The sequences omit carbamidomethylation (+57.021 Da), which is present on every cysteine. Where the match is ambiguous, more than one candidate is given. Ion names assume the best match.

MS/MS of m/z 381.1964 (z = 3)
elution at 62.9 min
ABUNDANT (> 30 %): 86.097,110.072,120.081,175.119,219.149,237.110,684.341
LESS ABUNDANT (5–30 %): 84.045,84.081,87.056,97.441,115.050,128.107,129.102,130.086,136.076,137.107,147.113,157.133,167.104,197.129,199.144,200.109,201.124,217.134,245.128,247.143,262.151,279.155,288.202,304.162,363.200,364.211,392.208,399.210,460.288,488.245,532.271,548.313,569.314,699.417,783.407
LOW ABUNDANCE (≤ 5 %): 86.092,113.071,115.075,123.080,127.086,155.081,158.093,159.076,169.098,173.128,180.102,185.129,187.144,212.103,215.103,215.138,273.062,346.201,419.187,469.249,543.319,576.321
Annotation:
* 86.097 = L/I immonium
* 87.056 = a(2)
* 110.072 = H immonium
* 115.050 = b(2)
* 120.081 = F immonium
* 127.086 = internal GP-CO
* 155.081 = internal GP
* 158.093 = y(1)-NH3
* 175.119 = y(1)
* 200.109 = y(3)++
* 212.103 = b(3)
* 215.103 = internal VD
* 219.149 = internal FV-CO
* 245.128 = y(2)-NH3
* 247.143 = internal FV
* 262.151 = y(2)
* 392.208 = y(7)++
* 399.210 = y(3)
* 569.314 = y(5)
* 684.341 = y(6)
* 783.407 = y(7)
Best hit: GGPFVDGIHSR
Estimated confidence: very strong
Chemical formula: C50H76N16O15; Monoisotopic mass: 1140.5676 Da; Bond coverage: 8 of 10; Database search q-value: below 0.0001

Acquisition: The biological material was derived from Mus musculus. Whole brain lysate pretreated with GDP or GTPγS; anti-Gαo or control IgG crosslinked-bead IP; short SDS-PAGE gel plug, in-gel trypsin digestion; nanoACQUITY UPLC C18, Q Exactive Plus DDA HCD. Recorded for this sample: material: whole brain lysate immunoprecipitate; treatment: control IgG IP; extract: gel plug in-gel tryptic digest. Proteins were digested with trypsin. Data acquired on Q Exactive Plus.